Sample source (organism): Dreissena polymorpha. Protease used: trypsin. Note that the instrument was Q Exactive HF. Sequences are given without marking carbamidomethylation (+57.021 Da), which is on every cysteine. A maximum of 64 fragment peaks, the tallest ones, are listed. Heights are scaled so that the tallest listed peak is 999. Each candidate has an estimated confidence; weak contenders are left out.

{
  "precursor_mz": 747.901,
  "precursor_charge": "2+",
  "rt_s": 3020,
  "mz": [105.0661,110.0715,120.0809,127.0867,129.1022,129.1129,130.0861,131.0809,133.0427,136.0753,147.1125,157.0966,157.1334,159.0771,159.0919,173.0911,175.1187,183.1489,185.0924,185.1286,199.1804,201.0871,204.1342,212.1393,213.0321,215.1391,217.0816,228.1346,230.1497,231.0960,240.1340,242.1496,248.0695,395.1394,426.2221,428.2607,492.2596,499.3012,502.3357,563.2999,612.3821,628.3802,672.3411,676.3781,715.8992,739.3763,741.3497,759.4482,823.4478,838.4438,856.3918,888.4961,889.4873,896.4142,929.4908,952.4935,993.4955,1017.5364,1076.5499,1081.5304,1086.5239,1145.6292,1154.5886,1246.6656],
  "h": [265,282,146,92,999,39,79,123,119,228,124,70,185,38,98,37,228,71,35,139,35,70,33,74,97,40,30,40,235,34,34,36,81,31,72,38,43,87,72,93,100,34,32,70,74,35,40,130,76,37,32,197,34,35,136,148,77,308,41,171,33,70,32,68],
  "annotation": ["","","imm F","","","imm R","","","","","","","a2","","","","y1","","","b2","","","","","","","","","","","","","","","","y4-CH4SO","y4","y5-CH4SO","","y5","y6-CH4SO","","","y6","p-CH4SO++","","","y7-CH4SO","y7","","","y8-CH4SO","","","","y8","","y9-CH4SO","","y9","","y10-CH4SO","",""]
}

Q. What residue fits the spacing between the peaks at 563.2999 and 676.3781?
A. The gap is 113.0782, which matches leucine or isoleucine (L/I), residue mass 113.0841.

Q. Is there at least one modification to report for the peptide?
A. Yes, this peptide has oxidation on M11.

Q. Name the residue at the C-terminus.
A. Residue: arginine (R).

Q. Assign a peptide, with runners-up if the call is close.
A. ALTKEEFLAGM[Oxidation]LR
Reliability: 0.99
Alternative assignments: none in contention

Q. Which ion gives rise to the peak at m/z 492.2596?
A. Identity of m/z 492.2596: y4 - the last 4 residues (GMLR), charge 1+.